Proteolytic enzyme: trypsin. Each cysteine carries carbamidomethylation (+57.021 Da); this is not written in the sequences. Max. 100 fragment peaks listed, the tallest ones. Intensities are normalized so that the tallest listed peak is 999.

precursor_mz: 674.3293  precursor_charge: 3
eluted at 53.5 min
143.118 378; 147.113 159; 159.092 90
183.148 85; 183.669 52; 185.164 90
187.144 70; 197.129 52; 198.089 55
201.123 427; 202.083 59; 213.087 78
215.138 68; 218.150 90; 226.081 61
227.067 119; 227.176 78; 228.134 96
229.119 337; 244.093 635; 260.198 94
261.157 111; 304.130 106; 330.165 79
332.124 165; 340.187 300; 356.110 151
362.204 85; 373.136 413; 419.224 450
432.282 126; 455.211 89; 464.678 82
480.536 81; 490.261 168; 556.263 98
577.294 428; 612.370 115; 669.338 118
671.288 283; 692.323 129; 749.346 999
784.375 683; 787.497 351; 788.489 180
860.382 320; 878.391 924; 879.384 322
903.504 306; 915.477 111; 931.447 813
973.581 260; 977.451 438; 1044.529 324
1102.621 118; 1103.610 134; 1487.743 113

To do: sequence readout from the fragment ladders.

Charge 3+ and m/z 674.3293 put the neutral mass of the precursor at 2019.966 Da.

y-ion series, C-terminus onward, starting at 19.018 (water plus a proton):
y1 147.113: +128.095 = K
y2 218.150: +71.037 = A
y4 362.204: +144.054 = a gap that could be G + S
y5 419.224: +57.020 = G
y6 490.261: +71.037 = A
y7 577.294: +87.033 = S
y8 692.323: +115.029 = D
y9 749.346: +57.023 = G
y10 878.391: +129.045 = E
y11 977.451: +99.060 = V
What remains between the final y ion and the whole peptide (MH+)? 1043.52 = an open gap

The b-ion series, read from the N-terminus, with a start of 1.007 (one proton):
b2 213.087: +212.080 = a gap that could be D + P
b4 455.211: +242.124 = a gap that could be E + L/I, or K + N
b6 671.288: +216.077 = a gap that could be D + T, or E + S
b7 784.375: +113.087 = L/I
b8 931.447: +147.072 = F
b9 1044.529: +113.082 = L/I

Result: [212.080][242.124][216.077]LFLVEGDSAG[144.054]AK, incomplete where a mass is shown. Mass does not tell L from I, so L stands for either.

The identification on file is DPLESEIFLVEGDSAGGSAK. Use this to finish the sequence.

212.080 = DP (calculated 212.080)
242.124 = LE (calculated 242.127)
216.077 = SE (calculated 216.075)
144.054 = GS (calculated 144.053)
Calculated mass 2019.964 Da; observed 2019.966 Da.

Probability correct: 0.99
Marked peaks:
y1	147.113
y2-NH3	201.123
internal GGS	202.083
b2	213.087
y2	218.150
internal VE	229.119
internal LES	330.165
internal PLE	340.187
y4	362.204
y5	419.224
b4	455.211
y6	490.261
internal PLESE	556.263
y7	577.294
b6	671.288
y8	692.323
y9	749.346
b7	784.375
y10-H2O	860.382
y10	878.391
b8	931.447
y11	977.451
b9	1044.529